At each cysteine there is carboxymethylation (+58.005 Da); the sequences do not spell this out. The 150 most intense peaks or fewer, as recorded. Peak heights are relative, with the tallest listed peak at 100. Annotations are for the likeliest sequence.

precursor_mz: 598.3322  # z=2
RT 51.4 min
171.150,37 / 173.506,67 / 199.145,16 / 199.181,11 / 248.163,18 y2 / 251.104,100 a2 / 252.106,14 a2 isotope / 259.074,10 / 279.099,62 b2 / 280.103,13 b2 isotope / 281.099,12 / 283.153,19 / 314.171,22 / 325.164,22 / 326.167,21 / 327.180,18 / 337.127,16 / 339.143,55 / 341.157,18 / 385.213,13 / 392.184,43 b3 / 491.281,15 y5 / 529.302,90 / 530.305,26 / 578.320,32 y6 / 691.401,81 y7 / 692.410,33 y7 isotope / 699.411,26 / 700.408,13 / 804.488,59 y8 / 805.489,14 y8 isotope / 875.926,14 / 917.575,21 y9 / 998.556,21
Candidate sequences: {"DYLILSSGVTK": "firm, 99%"}
Share of listed intensity explained: 48%
Bond coverage: 6 of 10
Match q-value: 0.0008
From protein: SLC25A23S (MEDL_18831, A0A8S3RCR9)
Measured neutral mass: 1194.650 Da

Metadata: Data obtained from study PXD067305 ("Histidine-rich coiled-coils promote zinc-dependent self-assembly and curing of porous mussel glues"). Sample: Mytilus edulis. The digesting enzyme was trypsin. Acquisition instrument: Orbitrap Fusion.